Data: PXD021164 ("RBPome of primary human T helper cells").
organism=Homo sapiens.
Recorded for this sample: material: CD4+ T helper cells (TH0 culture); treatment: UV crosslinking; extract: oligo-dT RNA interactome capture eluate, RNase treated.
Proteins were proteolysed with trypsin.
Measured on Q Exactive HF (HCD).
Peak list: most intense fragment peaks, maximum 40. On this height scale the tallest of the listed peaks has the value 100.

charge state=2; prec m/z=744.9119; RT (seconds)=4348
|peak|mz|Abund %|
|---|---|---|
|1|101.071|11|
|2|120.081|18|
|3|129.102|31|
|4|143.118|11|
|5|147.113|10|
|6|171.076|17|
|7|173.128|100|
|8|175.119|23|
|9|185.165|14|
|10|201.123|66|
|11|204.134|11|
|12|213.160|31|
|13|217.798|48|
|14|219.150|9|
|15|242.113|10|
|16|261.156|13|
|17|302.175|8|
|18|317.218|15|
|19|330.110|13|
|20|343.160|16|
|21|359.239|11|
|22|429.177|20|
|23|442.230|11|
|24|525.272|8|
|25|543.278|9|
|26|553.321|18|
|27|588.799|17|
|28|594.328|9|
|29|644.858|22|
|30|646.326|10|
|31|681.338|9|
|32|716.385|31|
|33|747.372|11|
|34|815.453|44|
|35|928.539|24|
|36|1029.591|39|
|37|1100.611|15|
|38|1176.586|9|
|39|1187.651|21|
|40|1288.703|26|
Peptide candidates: {"TVTSATIVYH[Carbamidomethyl]LAR": 0.90}
Mods: carbamidomethylation on H10
Elemental formula: C66H109N19O20
Monoisotopic mass: 1487.8096 Da
Precursor mass error: -0.3 ppm
Intensity explained: 62%
Bonds covered: 10 of 12
Source protein: Regulator of nonsense transcripts 1 (UPF1, Q92900)
Location: 510-522
Taxon: Homo sapiens
Stretches of unproven order: T1-V2, L11-A12
Annotation: 175.119 (y1); 359.239 (y3); 553.321 (y4); 716.385 (y5); 815.453 (y6); 928.539 (y7); 1029.591 (y8); 1100.611 (y9); 1187.651 (y10); 594.328 (y10(2+)); 1288.703 (y11); 644.858 (y11(2+)); 201.123 (b2); 302.175 (b3); 442.230 (b5-18); 543.278 (b6-18); 173.128 (a2); 185.165 (internal IV-28); 213.160 (internal IV)